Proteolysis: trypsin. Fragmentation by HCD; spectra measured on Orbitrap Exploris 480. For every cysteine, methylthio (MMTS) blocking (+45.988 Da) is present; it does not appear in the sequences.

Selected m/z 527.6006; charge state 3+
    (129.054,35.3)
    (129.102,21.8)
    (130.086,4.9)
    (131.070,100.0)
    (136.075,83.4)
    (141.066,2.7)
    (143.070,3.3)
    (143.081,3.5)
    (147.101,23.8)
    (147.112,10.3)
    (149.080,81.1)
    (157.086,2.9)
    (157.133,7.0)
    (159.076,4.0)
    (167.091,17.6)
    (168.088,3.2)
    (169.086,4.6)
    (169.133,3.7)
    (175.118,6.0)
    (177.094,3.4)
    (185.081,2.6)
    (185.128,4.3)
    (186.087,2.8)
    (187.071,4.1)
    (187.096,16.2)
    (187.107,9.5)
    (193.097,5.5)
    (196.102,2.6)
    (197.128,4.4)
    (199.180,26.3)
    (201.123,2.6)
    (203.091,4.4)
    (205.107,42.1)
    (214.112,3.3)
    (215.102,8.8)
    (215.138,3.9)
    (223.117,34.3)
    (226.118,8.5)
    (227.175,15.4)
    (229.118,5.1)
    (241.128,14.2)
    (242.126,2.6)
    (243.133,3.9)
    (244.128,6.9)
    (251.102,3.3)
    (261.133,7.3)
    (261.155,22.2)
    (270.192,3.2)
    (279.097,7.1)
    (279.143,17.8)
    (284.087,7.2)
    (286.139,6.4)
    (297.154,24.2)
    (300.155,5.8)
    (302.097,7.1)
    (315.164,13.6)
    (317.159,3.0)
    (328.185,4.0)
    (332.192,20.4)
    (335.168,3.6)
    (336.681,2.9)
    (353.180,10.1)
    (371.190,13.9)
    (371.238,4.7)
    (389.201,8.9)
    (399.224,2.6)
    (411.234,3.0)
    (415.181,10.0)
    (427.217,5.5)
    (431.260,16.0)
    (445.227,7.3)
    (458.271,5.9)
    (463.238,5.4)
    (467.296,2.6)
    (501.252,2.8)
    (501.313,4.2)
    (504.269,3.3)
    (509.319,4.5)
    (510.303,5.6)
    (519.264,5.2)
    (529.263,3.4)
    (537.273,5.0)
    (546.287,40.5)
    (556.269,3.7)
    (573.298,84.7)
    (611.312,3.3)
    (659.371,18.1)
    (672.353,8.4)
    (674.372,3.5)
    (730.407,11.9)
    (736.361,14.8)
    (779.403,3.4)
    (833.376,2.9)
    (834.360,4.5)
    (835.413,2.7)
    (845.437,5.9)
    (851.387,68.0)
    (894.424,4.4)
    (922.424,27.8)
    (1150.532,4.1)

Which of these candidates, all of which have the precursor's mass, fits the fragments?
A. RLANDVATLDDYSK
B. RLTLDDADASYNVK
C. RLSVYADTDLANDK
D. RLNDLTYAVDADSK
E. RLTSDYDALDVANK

E fits best. Matched b and y ions stand at 2 for A, 3 for B, 2 for C, 3 for D and 16 for E.

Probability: 99%
Peak identities: 129.10 is y1-H2O; 130.09 is y1-NH3; 136.08 is Y immonium; 147.11 is y1; 244.13 is y2-NH3; 261.16 is y2; 270.19 is b2; 286.14 is internal-DVA; 300.16 is internal-DAL; 315.16 is y3-NH3; 328.19 is internal-LDV; 332.19 is y3; 371.24 is b3; 399.22 is internal-ALDV; 415.18 is internal-DALD; 431.26 is y4; 458.27 is b4; 529.26 is y5-NH3; 546.29 is y5; 556.27 is b5-NH3; 573.30 is b5; 659.37 is y6; 730.41 is y7; 736.36 is b6; 833.38 is b7-H2O; 834.36 is b7-NH3; 845.44 is y8; 851.39 is b7; 894.42 is a8; 922.42 is b8; 1150.53 is b10